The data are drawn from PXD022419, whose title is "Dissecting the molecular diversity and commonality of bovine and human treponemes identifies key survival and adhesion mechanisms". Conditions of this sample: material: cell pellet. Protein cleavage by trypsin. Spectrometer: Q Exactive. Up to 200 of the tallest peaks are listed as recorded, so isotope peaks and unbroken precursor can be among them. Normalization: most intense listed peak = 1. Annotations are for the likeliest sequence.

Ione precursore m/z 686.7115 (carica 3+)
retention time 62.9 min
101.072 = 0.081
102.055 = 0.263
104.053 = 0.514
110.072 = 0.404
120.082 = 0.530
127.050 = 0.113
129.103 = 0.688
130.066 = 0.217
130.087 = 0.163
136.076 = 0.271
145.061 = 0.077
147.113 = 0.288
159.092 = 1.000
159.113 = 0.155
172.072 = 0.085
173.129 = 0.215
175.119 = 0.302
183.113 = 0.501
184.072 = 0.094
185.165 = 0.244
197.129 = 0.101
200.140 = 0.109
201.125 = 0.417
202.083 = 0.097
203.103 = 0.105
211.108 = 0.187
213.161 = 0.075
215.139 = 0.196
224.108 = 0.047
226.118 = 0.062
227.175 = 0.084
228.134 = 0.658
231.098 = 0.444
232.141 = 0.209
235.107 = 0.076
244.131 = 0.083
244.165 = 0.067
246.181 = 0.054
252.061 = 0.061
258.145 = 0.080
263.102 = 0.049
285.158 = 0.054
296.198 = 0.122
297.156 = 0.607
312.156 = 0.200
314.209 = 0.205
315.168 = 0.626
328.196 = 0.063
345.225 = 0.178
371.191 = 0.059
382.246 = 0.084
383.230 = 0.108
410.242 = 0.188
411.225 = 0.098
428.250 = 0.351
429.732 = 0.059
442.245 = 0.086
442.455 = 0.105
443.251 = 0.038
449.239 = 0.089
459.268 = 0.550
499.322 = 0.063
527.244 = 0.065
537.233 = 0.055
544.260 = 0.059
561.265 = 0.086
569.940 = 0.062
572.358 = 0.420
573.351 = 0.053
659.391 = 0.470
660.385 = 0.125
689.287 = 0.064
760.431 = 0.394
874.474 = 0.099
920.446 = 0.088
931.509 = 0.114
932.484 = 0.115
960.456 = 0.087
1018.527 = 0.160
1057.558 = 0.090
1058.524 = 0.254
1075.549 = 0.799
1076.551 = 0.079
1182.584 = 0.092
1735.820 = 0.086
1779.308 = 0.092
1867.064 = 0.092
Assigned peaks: imm. E = 102.06, GS-H2O internal = 127.05, GS internal = 145.06, GN internal = 172.07, SL-CO internal = 173.13, y1+ = 175.12, SL-H2O internal = 183.11, NS-H2O internal = 184.07, IV-CO internal = 185.17, a2+ = 200.14, SL internal = 201.13, NS internal = 202.08, TE-CO internal = 203.10, b2-NH3+ = 211.11, IV internal = 213.16, LI internal = 227.18, b2+ = 228.13, TE internal = 231.10, y2+ = 232.14, IGS internal = 258.15, NLG internal = 285.16, SLI-H2O internal = 296.20, b3-H2O+ = 297.16, SLI internal = 314.21, b3+ = 315.17, y3-NH3+ = 328.20, y3+ = 345.23, b4-H2O+ = 410.24, b4-NH3+ = 411.23, b4+ = 428.25, y4-NH3+ = 442.25, IVTE internal = 443.25, y4+ = 459.27, y7+ = 760.43, y8+ = 874.47, y10+ = 1018.53, y11-NH3+ = 1058.52, y11+ = 1075.55, y11+ M+1 = 1076.55
Possible identities:
1. LNSLIVTEIGSGNTSINLGR (prob. 99%)
Mods: none
Formula: C87H152N26O31
Calculated monoisotopic mass: 2057.1117 Da
Mass error: +0.5 ppm
Bonds covered: 11 of 19
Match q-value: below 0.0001
Source protein: S46 family peptidase (FUT82_12200, A0A0B7GRI3)
Position in protein: 64-83
Precursor neutral mass: 2057.113 Da